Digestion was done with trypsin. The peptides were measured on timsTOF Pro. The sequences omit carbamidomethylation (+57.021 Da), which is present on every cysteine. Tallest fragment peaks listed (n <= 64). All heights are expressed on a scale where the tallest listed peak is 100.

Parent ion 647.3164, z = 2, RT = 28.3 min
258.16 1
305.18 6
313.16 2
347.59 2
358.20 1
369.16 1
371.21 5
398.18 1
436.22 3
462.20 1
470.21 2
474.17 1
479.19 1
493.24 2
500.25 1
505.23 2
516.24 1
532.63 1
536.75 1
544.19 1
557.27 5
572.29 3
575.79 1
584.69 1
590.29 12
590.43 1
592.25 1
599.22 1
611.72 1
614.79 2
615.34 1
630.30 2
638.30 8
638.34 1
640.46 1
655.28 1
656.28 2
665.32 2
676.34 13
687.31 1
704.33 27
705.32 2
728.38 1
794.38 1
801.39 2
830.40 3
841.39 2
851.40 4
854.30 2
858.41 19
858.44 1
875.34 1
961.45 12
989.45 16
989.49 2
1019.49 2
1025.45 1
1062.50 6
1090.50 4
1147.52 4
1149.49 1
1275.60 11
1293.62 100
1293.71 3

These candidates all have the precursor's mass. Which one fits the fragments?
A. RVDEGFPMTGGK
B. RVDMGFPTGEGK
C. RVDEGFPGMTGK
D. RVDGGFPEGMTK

C
Matching b and y ions: 10 for A, 4 for B, 14 for C and 4 for D.

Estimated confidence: almost certain, 99%
Peak annotations:
ion	m/z
y3	305.18
b3	371.21
y4	436.22
y5	493.24
b4	500.25
b10-H2O++	536.75
b5	557.27
y6-H2O	572.29
y6	590.29
p-H2O++	638.30
a6	676.34
b6-NH3	687.31
b6	704.33
y8	794.38
b7	801.39
b8-NH3	841.39
b8	858.41
a9	961.45
b9	989.45
a10	1062.50
b10	1090.50
b11	1147.52
p	1293.62